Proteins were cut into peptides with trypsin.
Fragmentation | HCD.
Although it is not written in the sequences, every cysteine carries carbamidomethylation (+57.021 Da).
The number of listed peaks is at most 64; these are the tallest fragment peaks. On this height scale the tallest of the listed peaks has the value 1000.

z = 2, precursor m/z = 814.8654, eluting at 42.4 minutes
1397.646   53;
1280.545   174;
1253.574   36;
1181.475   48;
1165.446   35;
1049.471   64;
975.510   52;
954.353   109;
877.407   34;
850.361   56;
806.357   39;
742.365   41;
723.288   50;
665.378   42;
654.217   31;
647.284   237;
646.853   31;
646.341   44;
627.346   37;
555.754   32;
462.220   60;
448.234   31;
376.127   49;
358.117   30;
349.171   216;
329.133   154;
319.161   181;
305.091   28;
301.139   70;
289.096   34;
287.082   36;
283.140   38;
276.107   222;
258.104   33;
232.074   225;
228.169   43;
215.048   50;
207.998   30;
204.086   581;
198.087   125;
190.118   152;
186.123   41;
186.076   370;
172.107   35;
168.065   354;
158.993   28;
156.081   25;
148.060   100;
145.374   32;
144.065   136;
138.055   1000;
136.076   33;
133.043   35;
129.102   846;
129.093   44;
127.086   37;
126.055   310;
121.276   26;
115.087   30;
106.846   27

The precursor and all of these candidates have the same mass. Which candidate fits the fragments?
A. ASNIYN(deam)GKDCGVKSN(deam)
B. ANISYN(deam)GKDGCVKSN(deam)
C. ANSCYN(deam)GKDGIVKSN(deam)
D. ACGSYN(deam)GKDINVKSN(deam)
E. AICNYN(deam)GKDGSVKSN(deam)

Final answer: D, ACGSYN(deam)GKDINVKSN(deam). Count of matched b and y ions: 4 for A, 4 for B, 4 for C, 11 for D and 4 for E.

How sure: strong, 95%
Annotated peaks: y3 at 349.171, y4 at 448.234, y9 at 975.510, y13 at 1397.646, b2 at 232.074, b3 at 289.096, b4 at 376.127, b6 at 654.217, b9 at 954.353, b11 at 1181.475, b12 at 1280.545, b4-H2O at 358.117, p-NH3^2 at 806.357, imm C(cam) at 133.043, imm Y at 136.076